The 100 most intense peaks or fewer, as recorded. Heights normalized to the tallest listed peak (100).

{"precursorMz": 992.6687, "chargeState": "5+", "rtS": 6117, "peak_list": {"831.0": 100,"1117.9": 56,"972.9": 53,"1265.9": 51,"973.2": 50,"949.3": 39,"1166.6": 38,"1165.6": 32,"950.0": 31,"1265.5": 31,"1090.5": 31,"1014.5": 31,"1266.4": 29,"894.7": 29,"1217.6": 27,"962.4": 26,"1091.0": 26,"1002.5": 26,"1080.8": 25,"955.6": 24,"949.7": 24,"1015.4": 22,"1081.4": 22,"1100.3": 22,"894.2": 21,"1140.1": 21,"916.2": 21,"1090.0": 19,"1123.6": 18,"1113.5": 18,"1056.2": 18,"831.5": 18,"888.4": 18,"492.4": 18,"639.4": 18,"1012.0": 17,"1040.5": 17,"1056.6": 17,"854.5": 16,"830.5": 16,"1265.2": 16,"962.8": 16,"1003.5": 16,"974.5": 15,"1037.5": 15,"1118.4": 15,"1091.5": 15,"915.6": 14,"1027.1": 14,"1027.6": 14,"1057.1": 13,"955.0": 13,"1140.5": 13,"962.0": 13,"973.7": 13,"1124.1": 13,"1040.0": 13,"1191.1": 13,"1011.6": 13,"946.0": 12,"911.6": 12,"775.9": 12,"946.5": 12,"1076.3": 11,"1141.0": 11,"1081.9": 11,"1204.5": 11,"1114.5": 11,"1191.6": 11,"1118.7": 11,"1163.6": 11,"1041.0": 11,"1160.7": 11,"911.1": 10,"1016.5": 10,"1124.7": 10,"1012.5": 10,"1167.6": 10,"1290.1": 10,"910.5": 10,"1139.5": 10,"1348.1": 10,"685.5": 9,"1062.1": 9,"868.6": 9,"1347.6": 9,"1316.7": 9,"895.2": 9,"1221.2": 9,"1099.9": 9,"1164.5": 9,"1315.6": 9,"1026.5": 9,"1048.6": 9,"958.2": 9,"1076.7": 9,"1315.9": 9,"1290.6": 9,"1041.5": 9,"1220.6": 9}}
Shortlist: {"(+229.16)-K(+229.16)GELSDDYPSLQAM(+15.99)GWEGNEVGSFHVHSGAWVC(+57.02)SQFPGYR": 0.90}
Molecular formula: C215[13C]8H322N56[15N]2O67S2 | Error: -3.1 ppm | Share of listed intensity explained: 10% | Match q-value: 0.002 | Protein: Beta-crystallin A4 (CRYBA4, P53673) | Location: 119-158 | Measured neutral mass: 4958.307 Da | Residues whose order the peaks leave open: K1-P9, S10-E20, V21-W31, S34-Q35, P37-R40
What each peak is: 1166.6 [y31^3]; 1014.5 [y8]; 1015.4 [y8+i]; 1113.5 [y9]; 492.4 [y4]; 639.4 [y5]; 854.5 [y7]; 1114.5 [y9+i]; 1139.5 [y20^2]

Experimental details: Species listed for the study: Homo sapiens and Bos taurus. Enzyme: trypsin. These are CID spectra acquired on Orbitrap Fusion Lumos. MS2 resolution: low (0.5 m/z tolerance).